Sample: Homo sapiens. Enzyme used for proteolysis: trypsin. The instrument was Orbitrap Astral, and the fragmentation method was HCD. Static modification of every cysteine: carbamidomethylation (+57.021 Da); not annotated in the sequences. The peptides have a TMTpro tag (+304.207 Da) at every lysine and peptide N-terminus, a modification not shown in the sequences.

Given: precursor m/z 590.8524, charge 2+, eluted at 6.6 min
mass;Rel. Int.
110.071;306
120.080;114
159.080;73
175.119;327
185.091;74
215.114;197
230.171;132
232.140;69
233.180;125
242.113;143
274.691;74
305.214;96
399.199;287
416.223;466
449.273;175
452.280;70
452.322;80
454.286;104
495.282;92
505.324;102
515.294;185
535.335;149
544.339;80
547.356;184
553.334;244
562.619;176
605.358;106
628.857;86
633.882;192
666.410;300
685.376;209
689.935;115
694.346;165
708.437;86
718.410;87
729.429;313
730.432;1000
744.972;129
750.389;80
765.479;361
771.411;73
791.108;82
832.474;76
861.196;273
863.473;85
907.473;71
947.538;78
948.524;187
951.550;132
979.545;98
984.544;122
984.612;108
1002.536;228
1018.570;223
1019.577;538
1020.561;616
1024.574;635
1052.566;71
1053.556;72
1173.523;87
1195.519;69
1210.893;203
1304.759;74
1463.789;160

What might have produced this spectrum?
* FTLVPSGR, probability 99%

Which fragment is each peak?
416.223 y4, 765.479 b4, 175.119 y1, 729.429 y7, 666.410 b3, 399.199 y4-17, 553.334 b2, 215.114 y2-17, 515.294 y5, 242.113 int. PSG, 120.080 imm F, 305.214 whole tag, 452.280 b1, 232.140 y2

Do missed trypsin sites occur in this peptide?
No missed cleavages.

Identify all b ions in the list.
b1, b2, b3 and b4.

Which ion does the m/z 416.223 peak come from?
The m/z 416.223 peak is y4, meaning the last 4 residues (PSGR), charge 1+.